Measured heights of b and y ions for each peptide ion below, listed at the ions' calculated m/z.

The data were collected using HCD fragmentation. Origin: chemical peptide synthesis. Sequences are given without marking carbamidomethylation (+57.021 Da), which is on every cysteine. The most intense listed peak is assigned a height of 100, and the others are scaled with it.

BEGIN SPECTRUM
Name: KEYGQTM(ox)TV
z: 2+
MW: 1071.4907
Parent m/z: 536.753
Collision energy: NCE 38
Product m/z	rel. int.	label
118.086	51	y1
219.134	100	y2
258.145	21	b2
366.169	16	y3
421.208	36	b3
478.230	36	b4
606.288	39	b5
707.336	52	b6
854.371	31	b7
END SPECTRUM

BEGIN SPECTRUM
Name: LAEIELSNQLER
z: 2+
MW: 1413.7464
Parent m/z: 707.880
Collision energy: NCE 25
Product m/z	rel. int.	label
175.119	11	y1
185.128	30	b2
304.162	11	y2
314.171	66	b3
417.246	11	y3
427.255	17	b4
545.304	7	y4
551.299	7	y9++
556.298	27	b5
615.820	3	y10++
659.347	29	y5
669.382	11	b6
746.379	92	y6
859.463	67	y7
988.506	100	y8
998.515	3	b9
1101.590	38	y9
1230.632	18	y10
1301.670	4	y11
END SPECTRUM

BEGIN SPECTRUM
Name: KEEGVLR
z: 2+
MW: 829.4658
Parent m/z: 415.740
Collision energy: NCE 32
Product m/z	rel. int.	label
175.119	92	y1
258.145	7	b2
288.203	11	y2
387.187	2	b3
444.293	33	y4
573.336	59	y5
702.378	100	y6
END SPECTRUM

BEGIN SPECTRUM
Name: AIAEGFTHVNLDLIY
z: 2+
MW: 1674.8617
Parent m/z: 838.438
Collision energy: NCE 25
Product m/z	rel. int.	label
182.081	6	y1
185.128	6	b2
256.166	4	b3
295.165	28	y2
385.208	3	b4
408.249	2	y3
442.230	1	b5
520.762	3	b10++
523.276	1	y4
577.304	4	b11++
589.298	1	b6
634.817	100	b12++
691.359	67	b13++
747.901	10	b14++
827.405	1	b8
926.473	3	b9
1040.516	3	b10
1153.600	6	b11
1268.627	22	b12
1291.668	1	y11
1381.711	39	b13
1491.748	1	y13
1494.795	2	b14
END SPECTRUM